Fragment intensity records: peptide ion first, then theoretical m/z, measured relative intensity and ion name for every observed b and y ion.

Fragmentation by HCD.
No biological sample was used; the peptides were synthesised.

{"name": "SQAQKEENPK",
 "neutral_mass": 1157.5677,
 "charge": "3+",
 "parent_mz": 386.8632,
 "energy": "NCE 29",
 "mz": [147.113,216.098,244.166,358.208,372.698,436.727,458.212,472.246,487.251,616.294,744.389],
 "y": [34,22,100,12,14,4,5,30,22,33,44],
 "ion": ["y1+","b2+","y2+","y3+","y6++","y7++","b8++","y8++","y4+","y5+","y6+"]}

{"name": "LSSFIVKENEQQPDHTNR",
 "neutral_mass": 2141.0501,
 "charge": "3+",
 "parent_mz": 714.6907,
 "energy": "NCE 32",
 "mz": [175.119,201.123,264.138,288.155,289.162,321.651,370.178,390.210,434.207,435.224,498.236,527.268,548.308,562.758,574.303,619.779,638.333,642.295,647.376,684.300,739.348,748.348,775.471,797.882,854.424,867.407,904.514,927.958,971.474,995.465,1014.990,1018.557,1124.508,1147.599,1238.551,1275.658,1367.594,1403.717,1495.688,1594.757],
 "y": [6,14,5,4,4,1,21,12,1,13,1,44,4,1,1,4,1,10,2,8,100,25,1,27,14,14,2,6,11,7,10,1,3,3,6,3,8,1,5,1],
 "ion": ["y1+","b2+","y4++","b3+","y2+","y5++","y6++","y3+","y7++","b4+","y8++","y4+","b5+","y9++","b10++","y10++","b11++","y5+","b6+","y11++","y6+","y12++","b7+","y13++","y14++","y7+","b8+","y15++","y16++","y8+","y17++","b9+","y9+","b10+","y10+","b11+","y11+","b12+","y12+","y13+"]}

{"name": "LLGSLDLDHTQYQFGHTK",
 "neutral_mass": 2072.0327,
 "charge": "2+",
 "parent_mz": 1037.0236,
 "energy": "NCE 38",
 "mz": [147.113,227.175,248.160,284.197,371.229,385.219,442.241,589.309,599.340,623.802,681.315,717.368,880.431,923.940,964.510,1109.537,1246.596,1356.679,1361.623],
 "y": [13,100,75,46,34,45,47,47,10,8,9,12,37,9,14,33,31,14,11],
 "ion": ["y1+","b2+","y2+","b3+","b4+","y3+","y4+","y5+","b6+","y10++","y11++","y6+","y7+","y16++","b9+","y9+","y10+","b12+","y11+"]}

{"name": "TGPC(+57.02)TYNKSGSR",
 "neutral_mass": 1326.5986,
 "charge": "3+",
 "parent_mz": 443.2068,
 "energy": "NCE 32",
 "mz": [136.073,159.076,175.119,267.653,319.172,324.675,406.204,406.206,456.730,534.299,536.746,585.272,613.783,648.342,811.406,912.453,1072.484],
 "y": [17,31,9,7,28,11,100,100,29,24,85,88,57,22,26,32,20],
 "ion": ["imm. Y","b2+","y1+","y5++","y3+","y6++","y4+","y7++","y8++","y5+","y9++","y10++","y11++","y6+","y7+","y8+","y9+"]}

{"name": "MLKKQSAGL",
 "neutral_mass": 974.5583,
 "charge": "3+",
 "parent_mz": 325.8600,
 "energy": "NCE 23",
 "mz": [132.102,189.123,245.132,260.160,347.193,366.224,394.228,422.766,603.346,629.380,716.412,731.441],
 "y": [49,20,36,1,2,29,3,100,19,2,2,6],
 "ion": ["y1+","y2+","b2+","y3+","y4+","y7++","b7++","y8++","y6+","b5+","b6+","y7+"]}

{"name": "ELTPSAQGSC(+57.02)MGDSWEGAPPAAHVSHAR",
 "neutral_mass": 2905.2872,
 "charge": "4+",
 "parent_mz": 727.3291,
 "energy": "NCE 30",
 "mz": [175.119,243.134,246.156,344.182,348.190,424.728,470.247,473.254,521.781,557.299,569.315,585.810,599.304,650.331,706.374,727.362,743.371,777.411,786.887,844.400,848.449,855.045,871.416,872.911,938.431,945.501,1031.446,1042.554,1170.613,1421.567],
 "y": [3,6,1,4,1,1,5,13,100,4,3,28,2,20,7,42,5,3,5,2,3,3,1,6,3,13,2,17,2,3],
 "ion": ["y1+","b2+","y2+","b3+","y10+++","y8++","y4+","y9++","y10++","y11++","y5+","y12++","b6+","y13++","y6+","b7+","y14++","y7+","y15++","y16++","y8+","y25+++","b9+","y17++","y18++","y9+","b10+","y10+","y12+","b14+"]}

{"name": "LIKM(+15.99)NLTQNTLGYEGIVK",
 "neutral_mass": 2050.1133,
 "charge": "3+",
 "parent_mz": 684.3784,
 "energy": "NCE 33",
 "mz": [147.113,227.175,246.181,308.678,355.270,359.265,365.220,415.744,416.287,439.753,479.773,490.277,502.306,536.795,545.329,587.318,616.349,643.860,672.371,708.393,729.433,765.414,775.415,878.498,903.477,912.980,958.539,979.546,1072.582,1093.589,1173.630,1221.647,1322.695],
 "y": [11,15,21,1,2,3,1,4,21,3,2,1,2,4,13,8,9,1,2,15,9,100,1,39,2,4,4,16,2,16,2,4,2],
 "ion": ["y1+","b2+","y2+","b5++","b3+","y3+","b6++","b7++","y4+","y8++","b8++","y9++","b4+","b9++","y5+","b10++","b5+","b11++","b12++","y6+","b6+","y7+","y14++","y8+","b16++","y16++","b8+","y9+","b9+","y10+","b10+","y11+","y12+"]}